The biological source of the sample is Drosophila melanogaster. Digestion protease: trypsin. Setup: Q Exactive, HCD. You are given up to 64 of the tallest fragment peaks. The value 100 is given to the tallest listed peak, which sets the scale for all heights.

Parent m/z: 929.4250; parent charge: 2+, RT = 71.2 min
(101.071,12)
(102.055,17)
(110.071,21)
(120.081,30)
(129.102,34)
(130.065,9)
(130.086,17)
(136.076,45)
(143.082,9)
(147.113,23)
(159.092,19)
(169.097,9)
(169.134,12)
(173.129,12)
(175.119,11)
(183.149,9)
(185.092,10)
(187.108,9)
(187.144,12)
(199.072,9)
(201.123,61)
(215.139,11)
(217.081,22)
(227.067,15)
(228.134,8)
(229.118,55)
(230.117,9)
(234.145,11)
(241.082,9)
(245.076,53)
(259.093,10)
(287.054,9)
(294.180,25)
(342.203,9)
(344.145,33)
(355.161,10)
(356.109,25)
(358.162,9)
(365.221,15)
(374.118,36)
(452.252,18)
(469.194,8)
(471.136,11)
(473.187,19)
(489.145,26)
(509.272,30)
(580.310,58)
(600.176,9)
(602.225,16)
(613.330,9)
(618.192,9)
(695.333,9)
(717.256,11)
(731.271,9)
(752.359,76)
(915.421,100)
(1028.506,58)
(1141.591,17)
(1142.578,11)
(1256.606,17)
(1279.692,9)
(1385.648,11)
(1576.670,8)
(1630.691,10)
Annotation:
147.113	y1
294.180	y2
365.221	y3
452.252	y4
509.272	y5
580.310	y6
695.333	y7
752.359	y8
915.421	y9
1028.506	y10
1141.591	y11
1256.606	y12
1385.648	y13
229.118	b2
344.145	b3
473.187	b4
602.225	b5
717.256	b6
129.102	y1-18
130.086	y1-17
201.123	a2
217.081	internal-ED-28
227.067	internal-ED-18
241.082	internal-EE-18
245.076	internal-ED
259.093	internal-EE
342.203	internal-DLL
356.109	internal-EDE-18
358.162	internal-EDL
374.118	internal-EDE
489.145	internal-DEED
102.055	imm E
120.081	imm F
136.076	imm Y
First choice: VEDEEDLLYGDAGSAFK, 0.99
Calculated mass: 1856.8316 Da
From protein: Cleavage and polyadenylation specificity factor subunit 1 (Cpsf160, Q9V726)
Location: 746-762
Residues whose order the peaks leave open: V1-E2